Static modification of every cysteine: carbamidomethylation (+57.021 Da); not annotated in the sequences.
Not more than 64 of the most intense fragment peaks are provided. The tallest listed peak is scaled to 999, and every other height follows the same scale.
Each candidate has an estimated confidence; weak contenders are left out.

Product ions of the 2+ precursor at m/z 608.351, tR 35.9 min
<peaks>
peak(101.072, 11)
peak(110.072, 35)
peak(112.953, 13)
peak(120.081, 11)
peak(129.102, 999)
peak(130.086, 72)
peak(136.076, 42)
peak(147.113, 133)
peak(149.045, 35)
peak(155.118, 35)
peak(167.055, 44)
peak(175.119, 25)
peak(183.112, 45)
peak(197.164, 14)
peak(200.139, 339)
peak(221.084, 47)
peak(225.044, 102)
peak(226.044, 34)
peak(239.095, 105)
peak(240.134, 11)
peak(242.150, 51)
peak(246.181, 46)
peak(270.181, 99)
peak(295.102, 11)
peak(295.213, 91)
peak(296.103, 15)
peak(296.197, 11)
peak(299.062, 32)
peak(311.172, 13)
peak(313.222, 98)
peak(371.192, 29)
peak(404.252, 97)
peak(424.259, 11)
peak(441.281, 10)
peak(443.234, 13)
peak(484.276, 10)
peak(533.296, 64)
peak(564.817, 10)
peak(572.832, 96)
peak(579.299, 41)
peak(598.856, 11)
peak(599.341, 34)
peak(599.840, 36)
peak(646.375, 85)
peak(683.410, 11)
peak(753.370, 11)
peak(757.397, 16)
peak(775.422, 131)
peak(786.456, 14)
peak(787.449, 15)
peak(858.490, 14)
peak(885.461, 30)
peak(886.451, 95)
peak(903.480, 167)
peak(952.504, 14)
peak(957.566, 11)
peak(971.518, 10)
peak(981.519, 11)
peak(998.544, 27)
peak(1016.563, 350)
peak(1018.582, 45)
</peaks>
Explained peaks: {"y1": 147.113, "y2": 246.181, "y4": 404.252, "y5": 533.296, "y6": 646.375, "y7": 775.422, "y8": 903.480, "y9": 1016.563, "y10++": 572.832, "b2": 200.139, "b3": 313.222, "b4": 441.281, "b6": 683.410, "y1-H2O": 129.102, "y1-NH3": 130.086, "y8-H2O": 885.461, "y8-NH3": 886.451, "y8-H2O++": 443.234, "y9-H2O": 998.544, "b2-NH3": 183.112, "b3-H2O": 295.213, "b3-NH3": 296.197, "b4-NH3": 424.259, "b9-H2O": 952.504, "precursor-H2O++": 599.341, "precursor-NH3++": 599.840, "int(LQ)": 242.150, "int(LQE)": 371.192, "int(LQEL)": 484.276, "Imm-Q": 101.072}
Peptide: AKLQELEGTVK
Match probability: 99%
Other candidates: -
Modified residues: none | Formula: C53H94N14O18 | Share of listed intensity explained: 77% | From protein: Myosin heavy chain 10 (MYH10, A0ABI7Z1Y0) | Taxon: Felis catus | Stretches of unproven order: G8-T9

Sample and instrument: The sample derives from Felis catus. Recorded for this sample: strain: domestic short hair; material: kidney; health: AA amyloidosis with renal failure; setting: animal shelter. enzyme=trypsin. The measurements used Q Exactive as the mass spectrometer and HCD for fragmentation.